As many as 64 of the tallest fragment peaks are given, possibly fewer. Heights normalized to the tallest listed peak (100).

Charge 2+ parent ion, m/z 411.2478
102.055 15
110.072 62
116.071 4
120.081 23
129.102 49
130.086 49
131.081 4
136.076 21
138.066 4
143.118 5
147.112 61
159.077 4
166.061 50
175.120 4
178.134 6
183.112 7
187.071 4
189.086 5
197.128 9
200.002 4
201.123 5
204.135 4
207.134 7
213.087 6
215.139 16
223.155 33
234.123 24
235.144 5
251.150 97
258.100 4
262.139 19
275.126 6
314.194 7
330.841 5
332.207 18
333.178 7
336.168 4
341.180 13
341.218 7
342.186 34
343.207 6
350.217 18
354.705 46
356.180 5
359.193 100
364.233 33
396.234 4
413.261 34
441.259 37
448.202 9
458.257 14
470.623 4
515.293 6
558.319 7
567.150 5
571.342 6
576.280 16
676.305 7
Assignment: IHIVPDK
Estimated confidence: 0.99
Backbone bonds with an ion: 6 of 6
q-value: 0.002
Neutral mass: 820.481 Da
Residues the ladder does not order: none
Peak labels:
* 147.112 = y1 +K
* 262.139 = y2 +D
* 359.193 = y3 +P
* 458.257 = y4 +V
* 571.342 = y5 +I
* 354.705 = y6 2+ +H
* 251.150 = b2 +IH
* 364.233 = b3 +I
* 129.102 = y1-H2O
* 130.086 = y1-NH3
* 341.180 = y3-H2O
* 223.155 = a2
* 197.128 = internal VP
* 213.087 = internal PD
* 350.217 = internal HIV
* 110.072 = imm. H

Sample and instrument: Sampled organism(s): Oryza sativa. The proteins had been digested by trypsin. Recorded on Q Exactive.